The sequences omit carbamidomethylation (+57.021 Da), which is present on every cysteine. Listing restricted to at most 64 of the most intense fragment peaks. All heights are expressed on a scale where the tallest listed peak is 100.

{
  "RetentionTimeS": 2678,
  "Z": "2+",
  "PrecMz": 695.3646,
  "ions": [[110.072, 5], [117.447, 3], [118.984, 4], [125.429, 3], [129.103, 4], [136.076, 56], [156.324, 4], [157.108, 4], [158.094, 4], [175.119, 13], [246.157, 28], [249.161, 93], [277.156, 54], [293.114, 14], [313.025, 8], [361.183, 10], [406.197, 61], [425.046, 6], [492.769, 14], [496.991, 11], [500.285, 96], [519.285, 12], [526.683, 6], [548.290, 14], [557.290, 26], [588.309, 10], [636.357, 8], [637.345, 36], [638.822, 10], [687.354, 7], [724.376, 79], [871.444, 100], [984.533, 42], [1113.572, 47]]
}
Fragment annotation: imm H 110.072, imm Y 136.076, y1-H2O 157.108, y1-NH3 158.094, y1 175.119, a2 249.161, b2 277.156, internal YE 293.114, b3 406.197, y8 2+ 492.769, y4 500.285, b4 519.285, y9-H2O 2+ 548.290, y9 2+ 557.290, y5 637.345, y10 2+ 638.822, y6 724.376, y7 871.444, y8 984.533, y9 1113.572
Top candidate: LYELFSHPVER
Match confidence: 99%
Molecular formula: C65H96N16O18; Theoretical neutral mass: 1388.7089 Da; Intensity explained: 87%; Bonds covered: 8 of 10; Protein match: Transmembrane protein 231 (TMEM231, Q9H6L2); Residues: 3-13; Organism: Homo sapiens

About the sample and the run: Taxonomy: Homo sapiens. The technique used to fragment the peptides was HCD.